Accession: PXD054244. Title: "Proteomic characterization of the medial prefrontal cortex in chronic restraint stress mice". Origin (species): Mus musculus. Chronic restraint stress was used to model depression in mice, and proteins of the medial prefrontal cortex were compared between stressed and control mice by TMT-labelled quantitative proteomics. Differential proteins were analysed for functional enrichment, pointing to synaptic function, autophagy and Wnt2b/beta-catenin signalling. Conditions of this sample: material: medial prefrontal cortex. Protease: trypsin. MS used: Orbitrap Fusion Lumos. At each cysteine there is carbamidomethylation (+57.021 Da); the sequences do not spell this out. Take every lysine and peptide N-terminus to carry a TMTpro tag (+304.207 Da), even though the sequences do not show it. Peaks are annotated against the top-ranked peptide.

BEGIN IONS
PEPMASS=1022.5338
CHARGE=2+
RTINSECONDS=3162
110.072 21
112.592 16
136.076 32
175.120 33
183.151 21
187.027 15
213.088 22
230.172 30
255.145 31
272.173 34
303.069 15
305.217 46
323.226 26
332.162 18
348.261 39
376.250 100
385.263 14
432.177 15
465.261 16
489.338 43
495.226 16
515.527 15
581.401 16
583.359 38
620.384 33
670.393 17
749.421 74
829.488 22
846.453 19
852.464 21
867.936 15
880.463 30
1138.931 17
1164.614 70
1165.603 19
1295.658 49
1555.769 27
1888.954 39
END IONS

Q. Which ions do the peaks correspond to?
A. y1 +R 175.120; y2 +P 272.173; y3 +L 385.263; y5 +PT 583.359; y6 +S 670.393; y10 1164.614; y11 +M 1295.658; b1 +A 376.250; b2 +I 489.338; b3 +M 620.384; b4 +E 749.421; b5 +M 880.463; y2-NH3 255.145; a1 348.261; a5 852.464; internal PSF 332.162; internal PSFY 495.226; immonium Y 136.076; intact tag 305.217

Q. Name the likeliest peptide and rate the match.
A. AIMEMPSFYSPTLPR
Assignment confidence: 0.99
Not ruled out: -

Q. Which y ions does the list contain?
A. y1, y2, y3, y5, y6, y10 and y11.

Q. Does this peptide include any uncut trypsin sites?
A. Count: 0.

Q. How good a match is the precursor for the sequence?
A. Theoretical m/z 1022.5320; mass error +1.8 ppm.